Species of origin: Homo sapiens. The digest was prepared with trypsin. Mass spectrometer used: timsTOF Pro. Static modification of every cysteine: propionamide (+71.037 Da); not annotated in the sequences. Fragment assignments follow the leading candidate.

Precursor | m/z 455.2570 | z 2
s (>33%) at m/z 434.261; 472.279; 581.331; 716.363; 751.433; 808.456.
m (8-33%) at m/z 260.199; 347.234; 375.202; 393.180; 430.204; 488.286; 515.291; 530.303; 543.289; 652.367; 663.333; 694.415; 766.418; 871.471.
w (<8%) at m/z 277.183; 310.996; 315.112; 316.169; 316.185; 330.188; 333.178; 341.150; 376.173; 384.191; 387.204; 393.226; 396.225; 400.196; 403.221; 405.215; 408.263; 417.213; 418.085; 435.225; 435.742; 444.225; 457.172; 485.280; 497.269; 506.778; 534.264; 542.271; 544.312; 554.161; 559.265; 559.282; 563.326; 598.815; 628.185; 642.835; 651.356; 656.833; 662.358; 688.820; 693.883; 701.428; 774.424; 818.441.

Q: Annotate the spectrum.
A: 581.33 y5 | 808.46 y8 | 751.43 y7 | 434.26 y4 | 694.42 y6 | 375.20 int GGIF | 347.23 y3 | 396.23 y8-17^2 | 405.22 int GIFS | 435.23 int FSVT | 662.36 b7 | 563.33 y5-18

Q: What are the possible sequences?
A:
1. TGGIFSVTK - 99%

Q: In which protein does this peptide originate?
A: Transmembrane protein 263 (TMEM263, Q8WUH6), residues 39 to 47.

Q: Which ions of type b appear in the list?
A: b7.